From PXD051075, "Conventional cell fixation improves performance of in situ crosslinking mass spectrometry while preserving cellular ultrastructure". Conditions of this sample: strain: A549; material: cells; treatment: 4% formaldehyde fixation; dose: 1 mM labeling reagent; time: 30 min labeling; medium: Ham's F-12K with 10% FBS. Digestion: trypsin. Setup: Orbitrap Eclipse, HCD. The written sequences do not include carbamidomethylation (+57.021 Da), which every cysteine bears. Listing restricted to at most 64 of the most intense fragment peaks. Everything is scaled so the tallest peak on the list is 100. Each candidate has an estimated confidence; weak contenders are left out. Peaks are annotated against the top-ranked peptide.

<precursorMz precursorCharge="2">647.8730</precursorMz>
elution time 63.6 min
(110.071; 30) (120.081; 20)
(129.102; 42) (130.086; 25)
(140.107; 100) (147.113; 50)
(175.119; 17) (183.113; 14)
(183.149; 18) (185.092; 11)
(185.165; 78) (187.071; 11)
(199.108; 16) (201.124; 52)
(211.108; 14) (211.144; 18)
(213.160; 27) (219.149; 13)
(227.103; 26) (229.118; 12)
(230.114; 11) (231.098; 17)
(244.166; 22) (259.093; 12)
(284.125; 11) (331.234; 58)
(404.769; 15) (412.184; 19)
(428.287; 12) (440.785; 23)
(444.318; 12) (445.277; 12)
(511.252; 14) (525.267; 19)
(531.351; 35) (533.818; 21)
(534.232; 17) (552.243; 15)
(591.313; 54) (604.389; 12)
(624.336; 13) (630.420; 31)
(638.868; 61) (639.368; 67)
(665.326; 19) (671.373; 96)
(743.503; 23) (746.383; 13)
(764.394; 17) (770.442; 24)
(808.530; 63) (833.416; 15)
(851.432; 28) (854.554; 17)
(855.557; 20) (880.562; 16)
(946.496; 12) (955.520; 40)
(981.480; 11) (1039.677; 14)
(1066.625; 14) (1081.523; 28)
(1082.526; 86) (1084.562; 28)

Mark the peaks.
y1 = 147.113, y2 = 331.234, y3 = 444.318, y4 = 531.351, y5 = 630.420, y6 = 743.503, y7 = 880.562, y7²⁺ = 440.785, y9 = 1066.625, y9²⁺ = 533.818, b2 = 229.118, b5 = 552.243, b6 = 665.326, b7 = 764.394, b8 = 851.432, y1-H2O = 129.102, y1-NH3 = 130.086, b2-H2O = 211.108, b5-H2O = 534.232, b7-H2O = 746.383, b8-H2O = 833.416, b9-H2O = 946.496, a2 = 201.124, prec-H2O²⁺ = 638.868, H immonium = 110.071, prec-H2O²⁺ isotope = 639.368

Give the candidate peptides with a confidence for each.
EVGEHLVSIK(prop)K - probable

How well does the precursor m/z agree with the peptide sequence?
Calc. m/z 647.8719, error +1.7 ppm.

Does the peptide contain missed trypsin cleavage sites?
No.